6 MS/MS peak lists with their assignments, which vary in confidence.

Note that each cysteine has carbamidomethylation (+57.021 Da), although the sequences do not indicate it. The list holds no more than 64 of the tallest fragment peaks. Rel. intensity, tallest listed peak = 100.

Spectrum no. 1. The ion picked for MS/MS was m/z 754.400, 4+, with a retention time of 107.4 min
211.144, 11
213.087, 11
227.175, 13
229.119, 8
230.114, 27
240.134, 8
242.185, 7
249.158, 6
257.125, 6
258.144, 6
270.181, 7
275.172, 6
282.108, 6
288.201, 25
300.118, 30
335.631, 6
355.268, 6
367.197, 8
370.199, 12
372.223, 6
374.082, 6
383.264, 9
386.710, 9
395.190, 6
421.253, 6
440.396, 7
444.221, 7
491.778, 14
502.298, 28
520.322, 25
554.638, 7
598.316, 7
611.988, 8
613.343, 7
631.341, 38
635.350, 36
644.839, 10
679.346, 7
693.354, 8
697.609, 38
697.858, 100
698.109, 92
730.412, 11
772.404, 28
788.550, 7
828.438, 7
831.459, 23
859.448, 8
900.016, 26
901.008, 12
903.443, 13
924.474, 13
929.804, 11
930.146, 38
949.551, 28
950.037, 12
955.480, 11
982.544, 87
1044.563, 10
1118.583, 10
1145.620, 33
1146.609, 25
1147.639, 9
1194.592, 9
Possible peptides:
* LIPDSIGKDIEKACQSIYPLHDVFVR picked at isotope +1 | 0.80
* LIPDSIGKDIEKACQ[Deamidated]SIYPLHDVFVR | 0.10
Annotated peaks, assuming the first: 227.175 b2+; 258.144 y6+++; 282.108 int PDS-H2O; 300.118 int PDS; 386.710 y6++; 421.253 y3+; 491.778 y8++; 520.322 y4+; 598.316 int PDSIGK; 635.350 y5+; 697.609 y24++++; 697.858 y24++++ isotope; 698.109 y24++++ 2nd isotope; 772.404 y6+; 929.804 y24+++; 930.146 y24+++ isotope; 982.544 y8+; 1145.620 y9+

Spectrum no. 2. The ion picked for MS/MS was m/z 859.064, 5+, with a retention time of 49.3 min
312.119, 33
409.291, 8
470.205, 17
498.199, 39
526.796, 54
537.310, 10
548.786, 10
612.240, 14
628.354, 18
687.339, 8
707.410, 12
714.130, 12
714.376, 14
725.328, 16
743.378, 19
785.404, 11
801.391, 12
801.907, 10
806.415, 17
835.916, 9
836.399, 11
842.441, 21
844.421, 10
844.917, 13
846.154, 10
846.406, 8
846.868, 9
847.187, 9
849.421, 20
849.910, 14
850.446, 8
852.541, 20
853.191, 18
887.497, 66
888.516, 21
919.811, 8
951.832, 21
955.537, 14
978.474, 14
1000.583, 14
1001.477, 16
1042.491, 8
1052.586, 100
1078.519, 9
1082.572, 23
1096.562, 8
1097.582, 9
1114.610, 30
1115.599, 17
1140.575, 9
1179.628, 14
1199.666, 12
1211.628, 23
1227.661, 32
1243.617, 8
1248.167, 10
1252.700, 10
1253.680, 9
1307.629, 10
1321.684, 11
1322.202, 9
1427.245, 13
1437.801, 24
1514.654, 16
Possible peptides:
* LLEGEESRISLPLPNFSSLNLRETNLDSLPLVDTHSKR picked at isotope +1 | 0.90
Annotated peaks: 526.796 y9++; 548.786 b10-H2O++; 628.354 y5+; 743.378 y6+; 842.441 y7+; 951.832 y25+++; 955.537 y8+; 1052.586 y9+; 1096.562 b10-H2O+; 1199.666 a11+; 1227.661 b11+; 1248.167 y22++; 1252.700 y11+; 1321.684 y23++; 1427.245 y25++; 1437.801 b13+

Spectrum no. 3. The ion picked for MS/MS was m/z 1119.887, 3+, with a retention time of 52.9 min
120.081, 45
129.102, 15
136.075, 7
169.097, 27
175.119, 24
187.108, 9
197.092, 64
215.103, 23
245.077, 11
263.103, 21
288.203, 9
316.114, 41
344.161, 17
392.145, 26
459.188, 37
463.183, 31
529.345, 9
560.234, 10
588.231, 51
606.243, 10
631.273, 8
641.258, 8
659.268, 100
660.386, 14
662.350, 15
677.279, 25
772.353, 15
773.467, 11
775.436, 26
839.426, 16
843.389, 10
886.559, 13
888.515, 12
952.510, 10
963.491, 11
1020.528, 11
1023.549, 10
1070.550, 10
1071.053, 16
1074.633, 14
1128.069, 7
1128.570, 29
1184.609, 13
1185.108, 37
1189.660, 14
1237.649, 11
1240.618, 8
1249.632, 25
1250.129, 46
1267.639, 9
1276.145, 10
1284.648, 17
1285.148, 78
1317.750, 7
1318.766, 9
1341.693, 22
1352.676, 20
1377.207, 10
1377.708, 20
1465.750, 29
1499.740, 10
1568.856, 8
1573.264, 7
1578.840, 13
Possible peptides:
* [Acetyl]-TAFDEAIAELDTLNEDSYKDSTLIMQLLR | 0.99
Annotated peaks: 120.081 Imm-F; 136.075 Imm-Y; 175.119 y1+; 187.108 a2+; 197.092 b2-H2O+; 215.103 b2+; 245.077 int DE; 263.103 int FD; 288.203 y2+; 316.114 int DEA; 344.161 b3-H2O+; 392.145 int FDE; 459.188 b4-H2O+; 463.183 int AFDE; 529.345 y4+; 588.231 b5-H2O+; 606.243 b5+; 659.268 b6-H2O+; 660.386 y5+; 677.279 b6+; 772.353 b7-H2O+; 773.467 y6+; 843.389 b8-H2O+; 886.559 y7+; 963.491 y16++; 1070.550 y18++; 1071.053 y18++ isotope; 1074.633 y9+; 1128.069 y19++; 1184.609 y20++; 1189.660 y10+; 1240.618 y21-NH3++; 1276.145 y22-NH3++; 1284.648 y22++; 1317.750 y11+

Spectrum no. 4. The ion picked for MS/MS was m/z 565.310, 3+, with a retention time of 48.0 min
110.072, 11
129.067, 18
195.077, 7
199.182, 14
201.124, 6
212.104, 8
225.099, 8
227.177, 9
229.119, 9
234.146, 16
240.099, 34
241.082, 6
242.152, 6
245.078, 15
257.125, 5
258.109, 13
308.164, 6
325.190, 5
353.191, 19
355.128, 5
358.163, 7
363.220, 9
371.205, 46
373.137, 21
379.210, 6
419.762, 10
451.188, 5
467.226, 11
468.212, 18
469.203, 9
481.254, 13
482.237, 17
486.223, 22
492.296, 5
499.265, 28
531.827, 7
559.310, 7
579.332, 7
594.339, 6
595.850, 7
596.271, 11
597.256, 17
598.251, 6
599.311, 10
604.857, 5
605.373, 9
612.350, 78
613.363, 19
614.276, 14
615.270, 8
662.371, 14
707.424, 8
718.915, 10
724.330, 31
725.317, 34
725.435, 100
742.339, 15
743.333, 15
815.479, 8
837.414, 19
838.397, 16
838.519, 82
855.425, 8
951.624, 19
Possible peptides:
* QQLDEQILLLQHSK picked at isotope +1 | 0.65
* QQ[Deamidated]LDEQILLLQHSK | 0.20
Annotated peaks, assuming the first: 110.072 Imm-H; 199.182 int IL-CO; 201.124 int LD-CO; 225.099 int HS; 227.177 int IL; 229.119 int LD; 234.146 y2+; 240.099 b2-NH3+; 242.152 int QL; 245.078 int DE; 257.125 b2+; 258.109 int EQ; 353.191 y3-H2O+; 355.128 int DEQ-H2O; 358.163 int LDE; 363.220 y6++; 371.205 y3+; 373.137 int DEQ; 379.210 int LQH; 419.762 y7++; 467.226 b4-H2O+; 468.212 b4-NH3+; 481.254 y4-H2O+; 482.237 y4-NH3+; 486.223 int QLDE; 492.296 int LLQH; 499.265 y4+; 559.310 prec-NH3+++; 594.339 y5-H2O+; 595.850 y10-H2O++; 596.271 b5-H2O+; 597.256 b5-NH3+; 604.857 y10++; 612.350 y5+; 614.276 b5+; 662.371 y11++; 707.424 y6-H2O+; 718.915 y12++; 724.330 b6-H2O+; 725.317 b6-NH3+; 725.435 y6+; 742.339 b6+; 837.414 b7-H2O+; 838.397 b7-NH3+; 838.519 y7+; 855.425 b7+

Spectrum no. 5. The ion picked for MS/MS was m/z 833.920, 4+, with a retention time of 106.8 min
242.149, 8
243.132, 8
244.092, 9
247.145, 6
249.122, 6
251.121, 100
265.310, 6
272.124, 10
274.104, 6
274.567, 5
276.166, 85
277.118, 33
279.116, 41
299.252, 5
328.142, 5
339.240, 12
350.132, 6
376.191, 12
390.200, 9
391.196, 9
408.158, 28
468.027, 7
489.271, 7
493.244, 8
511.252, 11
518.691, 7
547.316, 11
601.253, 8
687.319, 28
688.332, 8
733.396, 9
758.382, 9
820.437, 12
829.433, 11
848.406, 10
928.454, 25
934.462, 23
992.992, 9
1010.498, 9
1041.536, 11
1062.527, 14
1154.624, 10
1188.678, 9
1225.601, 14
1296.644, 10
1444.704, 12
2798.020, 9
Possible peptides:
* MFEIVFEDPKIPGEKQFAYQNSWGLTTR picked at isotope +1 | 0.90
Annotated peaks: 243.132 int EI; 247.145 int VF; 249.122 int FE-CO; 251.121 a2+; 276.166 y2+; 277.118 int FE; 279.116 b2+; 339.240 int PKI; 390.200 int FEI; 408.158 b3+; 489.271 int FEIV; 547.316 y5+; 733.396 y6+; 820.437 y7+; 934.462 y8+; 1062.527 y9+; 1225.601 y10+; 1296.644 y11+

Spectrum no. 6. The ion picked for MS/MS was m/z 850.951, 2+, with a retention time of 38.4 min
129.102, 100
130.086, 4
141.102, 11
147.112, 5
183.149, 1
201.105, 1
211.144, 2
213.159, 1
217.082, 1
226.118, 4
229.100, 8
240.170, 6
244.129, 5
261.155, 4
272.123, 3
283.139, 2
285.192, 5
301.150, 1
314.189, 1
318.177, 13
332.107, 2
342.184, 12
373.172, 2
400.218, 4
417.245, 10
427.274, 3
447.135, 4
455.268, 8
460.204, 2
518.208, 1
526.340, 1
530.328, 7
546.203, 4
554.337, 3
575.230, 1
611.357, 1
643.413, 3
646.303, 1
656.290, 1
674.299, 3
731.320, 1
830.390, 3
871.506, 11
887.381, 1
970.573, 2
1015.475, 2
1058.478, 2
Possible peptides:
* [Carbamyl]-VKDTEDVPMILVGNK | 0.99
Annotated peaks: 129.102 y1-H2O+; 130.086 y1-NH3+; 147.112 y1+; 244.129 y2-NH3+; 261.155 y2+; 301.150 y3-NH3+; 318.177 y3+; 342.184 int PMI; 400.218 y4-NH3+; 417.245 y4+; 455.268 int PMIL; 530.328 y5+; 554.337 int PMILV; 611.357 int PMILVG; 643.413 y6+; 731.320 b6+; 830.390 b7+; 871.506 y8+; 970.573 y9+; 1058.478 b9+

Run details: The specimen is from Homo sapiens. Protein digestion was performed with trypsin. Fragmentation was done with HCD.